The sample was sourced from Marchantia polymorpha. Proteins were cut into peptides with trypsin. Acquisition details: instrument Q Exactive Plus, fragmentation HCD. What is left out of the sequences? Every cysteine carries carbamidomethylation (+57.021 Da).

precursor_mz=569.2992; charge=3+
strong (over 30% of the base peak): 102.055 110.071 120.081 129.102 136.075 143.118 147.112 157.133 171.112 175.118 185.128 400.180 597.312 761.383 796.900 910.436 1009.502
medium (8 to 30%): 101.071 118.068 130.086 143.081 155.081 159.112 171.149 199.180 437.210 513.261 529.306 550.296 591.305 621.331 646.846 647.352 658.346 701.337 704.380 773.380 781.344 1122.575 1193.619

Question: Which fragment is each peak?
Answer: imm(E) 102.055 | imm(H) 110.071 | VA-CO internal 143.118 | PG internal 155.081 | a2 157.133 | VA internal 171.112 | y1 175.118 | b2 185.128 | b6 513.261 | y5 529.306 | y11++ 597.312 | y12++ 646.846 | y12++ 13C 647.352 | y6 658.346 | y15++ 761.383 | y7 773.380 | y16++ 796.900 | y8 910.436 | y9 1009.502 | y10 1122.575 | y11 1193.619

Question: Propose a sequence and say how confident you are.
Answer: LAGGDVAIVHDEPGVTR
Estimated probability: 99%
Alternative assignments: none
Likely interfering peptide: HLADIAETANEEYAR, charge 3, m/z 568.27; its peaks: b4 437.210 | b5 550.296 | b6 621.331 | y6 781.344